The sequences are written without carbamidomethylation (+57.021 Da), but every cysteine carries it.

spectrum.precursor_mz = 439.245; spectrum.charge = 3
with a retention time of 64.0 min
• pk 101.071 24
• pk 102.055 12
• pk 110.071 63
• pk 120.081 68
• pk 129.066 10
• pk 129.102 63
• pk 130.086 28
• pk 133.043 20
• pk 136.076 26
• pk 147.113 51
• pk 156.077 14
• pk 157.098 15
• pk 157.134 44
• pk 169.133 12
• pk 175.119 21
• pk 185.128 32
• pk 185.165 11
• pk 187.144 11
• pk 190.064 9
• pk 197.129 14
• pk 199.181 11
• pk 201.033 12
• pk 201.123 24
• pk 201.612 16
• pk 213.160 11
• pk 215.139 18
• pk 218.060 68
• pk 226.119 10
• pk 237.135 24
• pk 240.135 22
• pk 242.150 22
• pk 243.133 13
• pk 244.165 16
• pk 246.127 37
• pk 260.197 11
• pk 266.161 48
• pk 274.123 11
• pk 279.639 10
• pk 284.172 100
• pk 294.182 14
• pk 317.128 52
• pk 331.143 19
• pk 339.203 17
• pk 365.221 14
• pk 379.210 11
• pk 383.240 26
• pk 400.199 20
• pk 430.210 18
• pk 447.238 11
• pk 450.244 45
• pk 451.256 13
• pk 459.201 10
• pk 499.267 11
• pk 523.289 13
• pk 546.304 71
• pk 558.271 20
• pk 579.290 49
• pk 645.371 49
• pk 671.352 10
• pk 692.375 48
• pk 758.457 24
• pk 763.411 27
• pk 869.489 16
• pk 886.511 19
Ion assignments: y1 +K at 147.113 | y2 +H at 284.172 | y3 +V at 383.240 | y4 +Y at 546.304 | y5 +V at 645.371 | y6 +I at 758.457 | y7 +Q at 886.511 | b2 +VG at 157.098 | b3 +C at 317.128 | b4 +I at 430.210 | b5 +Q at 558.271 | b6 +I at 671.352 | y1-NH3 at 130.086 | y2-H2O at 266.161 | y7-NH3 at 869.489 | a2 at 129.102 | int GCI at 331.143 | int YVH at 400.199 | int GCIQ at 459.201 | int VYVH at 499.267 | immonium Q at 101.071 | immonium H at 110.071 | immonium C(cam) at 133.043 | immonium Y at 136.076
Suggested sequence: VGCIQIVYVHK (0.99)
Monoisotopic mass: 1314.7118 Da; Explained intensity: 48%; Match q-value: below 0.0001

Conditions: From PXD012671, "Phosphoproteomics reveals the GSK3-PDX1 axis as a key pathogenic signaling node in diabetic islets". Species listed for the study: Homo sapiens and Mus musculus. Sample details: material: pancreatic islets. Digest: trypsin. The fragmentation method was HCD, and the measurements were made on Q Exactive.